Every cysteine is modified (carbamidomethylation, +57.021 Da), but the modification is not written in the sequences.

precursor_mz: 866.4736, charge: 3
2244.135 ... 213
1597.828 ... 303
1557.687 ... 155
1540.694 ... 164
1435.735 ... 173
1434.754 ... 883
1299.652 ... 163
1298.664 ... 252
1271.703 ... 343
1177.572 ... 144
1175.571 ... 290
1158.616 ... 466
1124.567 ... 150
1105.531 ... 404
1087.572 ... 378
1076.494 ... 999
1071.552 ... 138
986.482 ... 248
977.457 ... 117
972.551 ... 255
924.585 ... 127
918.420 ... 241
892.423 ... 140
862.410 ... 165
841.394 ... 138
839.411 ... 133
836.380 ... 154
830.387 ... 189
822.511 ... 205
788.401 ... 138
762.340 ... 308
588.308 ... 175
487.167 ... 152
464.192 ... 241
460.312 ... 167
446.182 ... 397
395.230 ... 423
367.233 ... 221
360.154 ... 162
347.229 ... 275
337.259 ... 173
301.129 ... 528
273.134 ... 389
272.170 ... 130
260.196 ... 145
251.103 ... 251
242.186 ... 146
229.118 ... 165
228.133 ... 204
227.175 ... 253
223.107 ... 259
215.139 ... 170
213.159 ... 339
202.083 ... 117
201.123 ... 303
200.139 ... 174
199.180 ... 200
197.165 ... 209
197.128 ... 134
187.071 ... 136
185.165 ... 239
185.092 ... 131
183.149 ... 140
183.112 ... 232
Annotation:
- y2 +LK, 260.196
- y3 +S, 347.229
- y4 +L, 460.312
- y8, 924.585
- y18²⁺, 1071.552
- b2 +KL, 242.186
- b3-H2O, 337.259
First choice: KLITYGEEFNHNQVHTLLLSLK (90%)
Molecular formula: C119H189N31O34 | Monoisotopic mass: 2596.4013 Da | Share of listed intensity explained: 8% | Bond coverage: 6 of 21 | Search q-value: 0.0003 | Source protein: Doublecortin domain-containing protein (A0A3Q0KS32) | Residues: 29-50 | Species: Schistosoma mansoni | Neutral mass: 2596.399 Da | Residues whose order the peaks leave open: K1-L2, I3-T4, Y5-V14, H15-L18, L21-K22

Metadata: The sample originates from Schistosoma mansoni. Conditions of this sample: material: male head; time: adult, 45 days after mouse infection; sex: male. Proteins were proteolysed with trypsin.